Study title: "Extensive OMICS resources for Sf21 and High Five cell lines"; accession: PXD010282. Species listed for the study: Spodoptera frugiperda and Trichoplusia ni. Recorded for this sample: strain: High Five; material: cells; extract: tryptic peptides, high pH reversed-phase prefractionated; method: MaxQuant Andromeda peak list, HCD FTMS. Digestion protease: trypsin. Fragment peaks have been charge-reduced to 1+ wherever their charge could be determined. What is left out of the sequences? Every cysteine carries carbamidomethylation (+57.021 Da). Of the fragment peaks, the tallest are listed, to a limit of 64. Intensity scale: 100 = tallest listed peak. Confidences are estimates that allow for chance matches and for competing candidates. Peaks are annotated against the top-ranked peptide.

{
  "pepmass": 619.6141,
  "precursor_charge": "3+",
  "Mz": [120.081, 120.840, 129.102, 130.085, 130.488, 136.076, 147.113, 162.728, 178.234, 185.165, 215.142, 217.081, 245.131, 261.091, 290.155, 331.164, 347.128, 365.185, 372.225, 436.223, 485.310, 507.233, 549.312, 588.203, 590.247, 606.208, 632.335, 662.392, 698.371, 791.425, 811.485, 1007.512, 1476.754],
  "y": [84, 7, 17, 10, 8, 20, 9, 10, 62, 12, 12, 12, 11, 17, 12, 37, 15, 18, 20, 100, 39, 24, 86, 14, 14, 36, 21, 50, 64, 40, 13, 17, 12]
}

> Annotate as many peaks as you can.
| m/z | ion |
|---|---|
| 147.113 | y1 +K |
| 365.185 | y3 +AM[Oxidation] |
| 436.223 | y4 +A |
| 549.312 | y5 +L |
| 662.392 | y6 +L |
| 1007.512 | y9 +SEE |
| 261.091 | b2 +ME |
| 606.208 | b5 +DTE |
| 129.102 | y1-H2O |
| 130.085 | y1-NH3 |
| 372.225 | y4-CH4SO |
| 485.310 | y5-CH4SO |
| 588.203 | b5-H2O |
| 217.081 | internal DT |
| 245.131 | internal PF |
| 590.247 | internal PFSEE |
| 120.081 | imm. F |

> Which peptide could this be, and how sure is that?
1. MEDTEPFSEELLAAM[Oxidation]K, probability 0.99

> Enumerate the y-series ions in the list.
y1, y3, y4, y5, y6 and y9.

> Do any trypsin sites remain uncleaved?
None present.

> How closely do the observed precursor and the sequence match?
The theoretical value, m/z 619.6146, yields a relative error of -0.8 ppm.